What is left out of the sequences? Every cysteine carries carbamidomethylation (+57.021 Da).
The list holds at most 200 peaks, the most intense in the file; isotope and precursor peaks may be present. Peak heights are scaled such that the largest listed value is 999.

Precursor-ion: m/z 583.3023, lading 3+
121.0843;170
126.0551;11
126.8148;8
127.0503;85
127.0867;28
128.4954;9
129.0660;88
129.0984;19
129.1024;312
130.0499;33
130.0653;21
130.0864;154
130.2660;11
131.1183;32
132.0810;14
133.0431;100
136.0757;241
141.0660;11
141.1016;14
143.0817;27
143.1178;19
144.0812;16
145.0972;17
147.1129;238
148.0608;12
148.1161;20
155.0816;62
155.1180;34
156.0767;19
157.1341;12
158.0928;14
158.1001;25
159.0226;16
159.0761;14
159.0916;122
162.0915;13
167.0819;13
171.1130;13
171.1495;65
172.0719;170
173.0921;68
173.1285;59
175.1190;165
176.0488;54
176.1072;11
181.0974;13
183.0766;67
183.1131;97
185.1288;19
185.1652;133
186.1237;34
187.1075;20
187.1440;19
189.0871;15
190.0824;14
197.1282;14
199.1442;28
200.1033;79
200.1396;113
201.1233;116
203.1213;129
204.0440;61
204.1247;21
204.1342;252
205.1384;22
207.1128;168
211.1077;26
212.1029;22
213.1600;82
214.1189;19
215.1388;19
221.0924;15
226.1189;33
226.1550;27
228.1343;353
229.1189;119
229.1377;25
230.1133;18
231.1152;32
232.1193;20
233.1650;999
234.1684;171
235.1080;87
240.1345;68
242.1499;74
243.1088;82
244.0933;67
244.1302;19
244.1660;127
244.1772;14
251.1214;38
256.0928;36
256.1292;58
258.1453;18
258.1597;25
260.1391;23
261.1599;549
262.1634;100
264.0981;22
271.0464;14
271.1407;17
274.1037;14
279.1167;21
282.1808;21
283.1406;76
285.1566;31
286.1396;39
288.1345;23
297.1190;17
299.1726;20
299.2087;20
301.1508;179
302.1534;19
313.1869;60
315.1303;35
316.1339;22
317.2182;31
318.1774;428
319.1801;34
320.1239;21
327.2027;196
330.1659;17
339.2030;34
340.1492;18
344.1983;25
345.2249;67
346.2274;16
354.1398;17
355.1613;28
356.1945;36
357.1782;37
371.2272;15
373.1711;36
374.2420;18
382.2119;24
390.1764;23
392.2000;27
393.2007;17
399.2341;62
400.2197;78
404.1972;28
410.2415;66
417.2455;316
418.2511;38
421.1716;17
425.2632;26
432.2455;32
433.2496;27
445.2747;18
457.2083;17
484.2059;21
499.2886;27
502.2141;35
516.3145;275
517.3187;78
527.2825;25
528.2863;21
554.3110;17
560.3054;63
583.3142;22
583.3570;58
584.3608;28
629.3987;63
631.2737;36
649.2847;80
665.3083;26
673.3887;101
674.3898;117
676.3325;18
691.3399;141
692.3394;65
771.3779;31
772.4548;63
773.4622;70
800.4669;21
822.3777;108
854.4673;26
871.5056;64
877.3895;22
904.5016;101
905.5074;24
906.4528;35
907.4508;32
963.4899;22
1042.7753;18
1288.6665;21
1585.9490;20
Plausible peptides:
- FN(+0.98)GTVEVEAGNLVVNGK (prob. 95%)
Mods: deamidation on N2 | Formula: C76H122N20O27 | Theoretical neutral mass: 1746.8788 Da | Share of listed intensity explained: 31% | Cleavages seen: 11 of 16 | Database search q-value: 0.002
Fragment annotation: 147.1129 y1 | 204.1342 y2 | 318.1774 y3 | 417.2455 y4 | 516.3145 y5 | 629.3987 y6 | 800.4669 y8 | 871.5056 y9 | 320.1239 b3 | 421.1716 b4 | 649.2847 b6 | 877.3895 b8 | 129.1024 y1-H2O | 130.0864 y1-NH3 | 186.1237 y2-H2O | 187.1075 y2-NH3 | 301.1508 y3-NH3 | 399.2341 y4-H2O | 400.2197 y4-NH3 | 499.2886 y5-NH3 | 854.4673 y9-NH3 | 631.2737 b6-H2O | 235.1080 a2 | 240.1345 internal-GTV-H2O | 243.1088 internal-AGN | 256.0928 internal-N(+0.98)GT-H2O | 258.1453 internal-GTV | 271.1407 internal-VNG | 274.1037 internal-N(+0.98)GT | 285.1566 internal-GNL | 313.1869 internal-VVN | 327.2027 internal-NLV | 330.1659 internal-TVE | 356.1945 internal-AGNL | 357.1782 internal-VEAG | 373.1711 internal-N(+0.98)GTV | 148.1161 y1 13C | 205.1384 y2 13C | 302.1534 y3-NH3 13C | 319.1801 y3 13C | 418.2511 y4 13C | 517.3187 y5 13C

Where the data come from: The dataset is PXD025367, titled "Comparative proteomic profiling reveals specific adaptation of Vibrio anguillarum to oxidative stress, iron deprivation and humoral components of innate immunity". The sample was taken from Vibrio anguillarum. Digested with trypsin. Instrument and fragmentation method: Q Exactive, HCD.